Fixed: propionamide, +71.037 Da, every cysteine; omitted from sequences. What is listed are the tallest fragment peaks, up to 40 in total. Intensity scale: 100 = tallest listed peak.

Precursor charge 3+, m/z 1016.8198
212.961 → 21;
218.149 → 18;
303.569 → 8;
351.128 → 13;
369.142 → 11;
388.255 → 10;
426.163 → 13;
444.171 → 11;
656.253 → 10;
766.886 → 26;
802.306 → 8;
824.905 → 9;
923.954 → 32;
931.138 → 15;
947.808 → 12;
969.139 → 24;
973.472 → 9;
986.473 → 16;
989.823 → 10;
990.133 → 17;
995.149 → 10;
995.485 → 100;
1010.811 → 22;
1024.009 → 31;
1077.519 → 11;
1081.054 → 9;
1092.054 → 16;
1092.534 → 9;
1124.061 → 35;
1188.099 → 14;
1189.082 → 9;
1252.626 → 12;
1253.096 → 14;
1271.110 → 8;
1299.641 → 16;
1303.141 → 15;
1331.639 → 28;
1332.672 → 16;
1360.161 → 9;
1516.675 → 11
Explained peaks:
218.149,y2
369.142,b3-H2O
388.255,y4
426.163,b4-H2O
444.171,b4
656.253,b6-H2O
766.886,y14++
802.306,b7
923.954,y17++
969.139,y27+++
973.472,y18++
986.473,b18++
995.485,precursor-CH4SO+++
1010.811,precursor-H2O+++
1024.009,y19++
1077.519,y10
1124.061,y21++
1188.099,y22++
1252.626,y23++
1303.141,y24++
1331.639,y25++
1516.675,b14
Call: [Formyl]-DDKGTEQSITVAQDEGIRPNTTM[Oxidation]EGLAK - 35%

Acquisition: The sample analysed here came from Bos taurus. The sample: strain: German Holstein; material: kidney cortex and medulla; medium: total mixed ration, 15% crude protein. The protease used was trypsin. Mass spectrometer used: Q Exactive HF.